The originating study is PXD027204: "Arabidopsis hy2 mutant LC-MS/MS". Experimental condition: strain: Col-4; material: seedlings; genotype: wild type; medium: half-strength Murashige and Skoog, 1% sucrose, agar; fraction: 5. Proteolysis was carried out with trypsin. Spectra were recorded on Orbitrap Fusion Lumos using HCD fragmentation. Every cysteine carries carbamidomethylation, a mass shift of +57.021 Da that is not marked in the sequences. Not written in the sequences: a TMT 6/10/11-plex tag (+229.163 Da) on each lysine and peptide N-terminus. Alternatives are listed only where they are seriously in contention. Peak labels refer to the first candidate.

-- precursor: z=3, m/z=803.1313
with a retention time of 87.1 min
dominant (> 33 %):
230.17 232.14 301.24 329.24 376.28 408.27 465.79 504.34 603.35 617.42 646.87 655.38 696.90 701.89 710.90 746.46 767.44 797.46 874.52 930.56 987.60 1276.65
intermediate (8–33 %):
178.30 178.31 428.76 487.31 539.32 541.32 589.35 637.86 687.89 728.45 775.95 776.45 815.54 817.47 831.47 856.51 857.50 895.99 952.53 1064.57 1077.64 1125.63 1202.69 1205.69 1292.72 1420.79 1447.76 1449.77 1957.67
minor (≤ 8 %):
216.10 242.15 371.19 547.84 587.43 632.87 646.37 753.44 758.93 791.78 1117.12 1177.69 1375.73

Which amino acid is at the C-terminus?
It is lysine (K).

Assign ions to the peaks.
y1 +K (376.28), y2 +Q (504.34), y3 +L (617.42), y4 +E (746.46), y5 +Q (874.52), y6 +L (987.60), y8 +SQ (1202.69), b1 +K (587.43), b3 +LD (815.54), b3^2 (408.27), b4 +D (930.56), b4^2 (465.79), b5 +F (1077.64), b5^2 (539.32), b6 +Q (1205.69), b6^2 (603.35), b7 +S (1292.72), b7^2 (646.87), b8 +Q (1420.79), b8^2 (710.90), b9^2 +L (767.44), b10^2 +Q (831.47), b11^2 +E (895.99), b12^2 +L (952.53), y2-17 (487.31), y4-18 (728.45), y5-18 (856.51), y5-17 (857.50), y5-18^2 (428.76), b7-18^2 (637.86), b8-18^2 (701.89), b9-17^2 (758.93), a6 (1177.69), prec-17^3 (797.46), QS internal (216.10), QL internal (242.15), LQE internal (371.19), tag ion (230.17)

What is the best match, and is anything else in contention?
#1 KLDDFQSQLQELQK | 0.99

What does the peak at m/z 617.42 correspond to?
m/z 617.42: y3, the last 3 residues (LQK), charge 1+.

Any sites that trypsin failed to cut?
The number of missed sites is 1: after K1.

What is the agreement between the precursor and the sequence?
Theoretical m/z 803.1315; mass error -0.3 ppm.

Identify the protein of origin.
65-kDa microtubule-associated protein 1 (MAP65-1, Q9FLP0), residues 159 to 172.